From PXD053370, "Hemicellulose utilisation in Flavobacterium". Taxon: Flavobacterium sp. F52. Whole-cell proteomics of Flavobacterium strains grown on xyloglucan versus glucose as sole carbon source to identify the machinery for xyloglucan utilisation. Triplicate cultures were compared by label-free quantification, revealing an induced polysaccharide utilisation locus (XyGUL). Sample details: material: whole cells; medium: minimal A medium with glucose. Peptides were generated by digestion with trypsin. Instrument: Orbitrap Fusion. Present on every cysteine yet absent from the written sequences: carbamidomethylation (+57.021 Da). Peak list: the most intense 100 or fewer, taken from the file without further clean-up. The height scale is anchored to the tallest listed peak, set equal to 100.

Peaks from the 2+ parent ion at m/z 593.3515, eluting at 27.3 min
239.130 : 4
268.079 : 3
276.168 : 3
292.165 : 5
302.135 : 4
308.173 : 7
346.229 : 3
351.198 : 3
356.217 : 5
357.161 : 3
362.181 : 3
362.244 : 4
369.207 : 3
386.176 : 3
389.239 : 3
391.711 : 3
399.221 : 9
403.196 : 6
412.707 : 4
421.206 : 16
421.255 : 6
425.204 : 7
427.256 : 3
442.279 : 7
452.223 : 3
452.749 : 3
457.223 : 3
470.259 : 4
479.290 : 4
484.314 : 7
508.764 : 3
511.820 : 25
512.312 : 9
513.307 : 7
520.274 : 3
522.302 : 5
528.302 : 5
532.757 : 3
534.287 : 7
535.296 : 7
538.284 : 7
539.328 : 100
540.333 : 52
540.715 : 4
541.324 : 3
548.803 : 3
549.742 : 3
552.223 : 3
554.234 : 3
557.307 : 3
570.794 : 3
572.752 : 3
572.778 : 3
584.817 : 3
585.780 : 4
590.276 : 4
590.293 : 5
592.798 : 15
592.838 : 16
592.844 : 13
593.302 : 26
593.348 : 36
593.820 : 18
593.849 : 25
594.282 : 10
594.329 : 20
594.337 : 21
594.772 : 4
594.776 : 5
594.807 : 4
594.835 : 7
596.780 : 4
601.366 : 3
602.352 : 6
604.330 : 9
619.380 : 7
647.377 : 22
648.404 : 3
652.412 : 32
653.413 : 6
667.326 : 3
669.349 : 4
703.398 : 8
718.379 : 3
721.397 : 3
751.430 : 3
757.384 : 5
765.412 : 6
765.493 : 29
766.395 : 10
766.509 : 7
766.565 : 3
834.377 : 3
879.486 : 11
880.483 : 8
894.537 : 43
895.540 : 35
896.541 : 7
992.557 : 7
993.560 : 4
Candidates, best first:
1. YKELLPPGIR (99%)
Calculated mass: 1184.6917 Da; Error: -2.8 ppm; Bond coverage: 6 of 9; Neutral mass: 1184.688 Da
Fragment matches:
| m/z | ion |
|---|---|
| 292.165 | b2 |
| 356.217 | int. ELL |
| 403.196 | b3-H2O |
| 421.206 | b3 |
| 442.279 | y4 |
| 484.314 | int. KELL |
| 511.820 | y9++ |
| 522.302 | y5-NH3 |
| 534.287 | b4 |
| 539.328 | y5 |
| 540.333 | y5 isotope |
| 593.348 | p++ |
| 593.849 | p++ isotope |
| 619.380 | a5 |
| 647.377 | b5 |
| 652.412 | y6 |
| 653.413 | y6 isotope |
| 765.493 | y7 |
| 894.537 | y8 |
| 895.540 | y8 isotope |
| 896.541 | y8 2nd isotope |
Likely also present: GHIIVELDYK, charge 2, m/z 593.82; its peaks: b3 308.173, b4 421.255, y3 425.204, y4 538.284, y5 667.326, y6 766.395, y8 992.557